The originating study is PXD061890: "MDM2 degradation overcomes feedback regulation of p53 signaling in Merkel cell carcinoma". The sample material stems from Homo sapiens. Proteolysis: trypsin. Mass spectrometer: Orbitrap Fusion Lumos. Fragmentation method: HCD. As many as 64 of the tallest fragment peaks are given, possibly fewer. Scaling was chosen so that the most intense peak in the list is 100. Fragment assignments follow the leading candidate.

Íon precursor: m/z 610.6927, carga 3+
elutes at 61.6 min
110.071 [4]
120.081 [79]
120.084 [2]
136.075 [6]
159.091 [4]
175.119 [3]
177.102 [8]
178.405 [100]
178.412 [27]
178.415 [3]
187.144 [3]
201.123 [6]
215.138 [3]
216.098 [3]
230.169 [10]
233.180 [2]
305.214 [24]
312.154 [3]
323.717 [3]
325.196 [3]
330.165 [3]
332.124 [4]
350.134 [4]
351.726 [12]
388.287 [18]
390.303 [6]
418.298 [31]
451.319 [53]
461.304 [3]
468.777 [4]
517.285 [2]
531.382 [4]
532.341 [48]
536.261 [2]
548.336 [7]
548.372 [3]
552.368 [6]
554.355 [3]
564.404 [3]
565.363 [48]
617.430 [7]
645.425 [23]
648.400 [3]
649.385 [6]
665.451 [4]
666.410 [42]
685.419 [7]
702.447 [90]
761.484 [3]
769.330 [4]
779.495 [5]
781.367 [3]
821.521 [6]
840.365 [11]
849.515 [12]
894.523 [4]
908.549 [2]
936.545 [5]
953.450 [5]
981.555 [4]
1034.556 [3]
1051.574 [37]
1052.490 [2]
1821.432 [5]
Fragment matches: 120.081 imm(F) | 187.144 int(LT-CO) | 215.138 int(LT) | 216.098 int(TN) | 305.214 cleaved tag | 312.154 int(DLT-H2O) | 325.196 y3-NH3++ | 330.165 int(DLT) | 332.124 int(FSD-H2O) | 350.134 int(FSD) | 390.303 a1+ | 418.298 b1+ | 451.319 y1+ | 532.341 b2+ | 548.336 y2-NH3+ | 565.363 y2+ | 617.430 a3+ | 645.425 b3+ | 648.400 y3-H2O+ | 649.385 y3-NH3+ | 666.410 y3+ | 685.419 b4-NH3+ | 702.447 b4+ | 761.484 y4-H2O+ | 779.495 y4+ | 821.521 a5+ | 849.515 b5+ | 894.523 y5+ | 908.549 a6+ | 936.545 b6+ | 981.555 y6+ | 1034.556 b7-NH3+ | 1051.574 b7+
Proposed peptide: [+304.2071]-INLGFSDLTNK[+304.2071]
Est. probability: 99%
Next best: nothing close
Intensity explained: 68% | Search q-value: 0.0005 | Protein match: FACT complex subunit SPT16 (SUPT16H, Q9Y5B9) | Taxon: Homo sapiens | Measured neutral mass: 1829.056 Da | Order taken from the database: none